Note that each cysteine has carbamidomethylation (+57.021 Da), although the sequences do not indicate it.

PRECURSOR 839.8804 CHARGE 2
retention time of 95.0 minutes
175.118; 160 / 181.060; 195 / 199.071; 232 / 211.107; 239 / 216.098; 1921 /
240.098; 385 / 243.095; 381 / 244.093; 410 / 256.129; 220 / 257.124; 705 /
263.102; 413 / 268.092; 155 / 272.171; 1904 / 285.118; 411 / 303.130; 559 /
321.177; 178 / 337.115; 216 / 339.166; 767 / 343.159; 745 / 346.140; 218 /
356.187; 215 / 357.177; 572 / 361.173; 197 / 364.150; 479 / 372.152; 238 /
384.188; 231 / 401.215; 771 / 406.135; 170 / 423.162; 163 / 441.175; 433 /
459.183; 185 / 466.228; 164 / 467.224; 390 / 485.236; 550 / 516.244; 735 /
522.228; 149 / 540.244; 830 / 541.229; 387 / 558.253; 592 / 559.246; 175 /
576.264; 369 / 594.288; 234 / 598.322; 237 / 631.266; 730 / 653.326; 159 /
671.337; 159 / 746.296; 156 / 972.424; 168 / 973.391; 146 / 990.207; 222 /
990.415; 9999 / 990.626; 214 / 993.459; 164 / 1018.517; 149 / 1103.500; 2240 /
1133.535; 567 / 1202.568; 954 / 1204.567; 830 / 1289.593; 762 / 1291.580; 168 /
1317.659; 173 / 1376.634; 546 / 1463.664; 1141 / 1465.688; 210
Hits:
- SQSSSVIPFDDDEPR: 99%
Mods: none
Molecular formula: C70H107N19O29
Error: -1.2 ppm
Matched intensity: 66%
Peak identities: 175.118 (y1); 272.171 (y2); 401.215 (y3); 516.244 (y4); 631.266 (y5); 746.296 (y6); 990.415 (y8); 1103.500 (y9); 1202.568 (y10); 1289.593 (y11); 1376.634 (y12); 1463.664 (y13); 216.098 (b2); 303.130 (b3); 576.264 (b6); 384.188 (y3-NH3); 973.391 (y8-NH3); 199.071 (b2-NH3); 285.118 (b3-H2O); 372.152 (b4-H2O); 459.183 (b5-H2O); 558.253 (b6-H2O); 671.337 (b7-H2O); 263.102 (int. FD); 361.173 (int. SSSV)

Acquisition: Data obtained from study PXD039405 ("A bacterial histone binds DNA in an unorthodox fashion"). Conditions of this sample: organism: Bdellovibrio bacteriovorus; material: cells; extract: whole cell extract; method: Q Exactive, HCD, 120 min gradient. Protein cleavage by trypsin. Fragmentation mode: HCD.